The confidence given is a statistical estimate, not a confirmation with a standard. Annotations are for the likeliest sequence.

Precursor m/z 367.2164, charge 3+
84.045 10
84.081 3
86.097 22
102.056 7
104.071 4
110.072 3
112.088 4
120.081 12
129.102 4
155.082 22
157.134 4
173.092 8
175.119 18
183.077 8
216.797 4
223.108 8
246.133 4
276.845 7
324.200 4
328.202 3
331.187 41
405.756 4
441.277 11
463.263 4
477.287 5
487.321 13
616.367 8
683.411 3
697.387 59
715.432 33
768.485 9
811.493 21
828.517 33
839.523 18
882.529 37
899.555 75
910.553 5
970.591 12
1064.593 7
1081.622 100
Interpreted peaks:
  175.119 y1
  487.321 y3
  616.367 y4
  715.432 y5
  828.517 y6
  276.845 y6³⁺
  899.555 y7
  970.591 y8
  324.200 y8³⁺
  463.263 b8²⁺
  811.493 y6-NH3
  405.756 y6-H2O²⁺
  882.529 y7-NH3
  441.277 y7-H2O²⁺
  477.287 y8-NH3²⁺
  183.077 b2-H2O
  102.056 a1
  173.092 a2
  84.045 immonium E-H2O
  86.097 immonium L/I
  112.088 immonium R-NH3
Proposed sequence: EAALVERRR
Confidence: 99%
Chemical formula: C45H82N18O14 | Share of listed intensity explained: 52% | Cleavages seen: 7 of 8 | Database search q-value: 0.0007 | Protein: Anoctamin-8 (ANO8, Q9HCE9) | Position in protein: 558-566 | Neutral mass: 1098.627 Da

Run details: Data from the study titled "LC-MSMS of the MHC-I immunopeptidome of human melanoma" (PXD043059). Sample source (organism): Homo sapiens. Sample details: extract: MHC class I immunoprecipitated peptides. Digestion: none; peptides measured without protease treatment. The peptides were measured on orbitrap.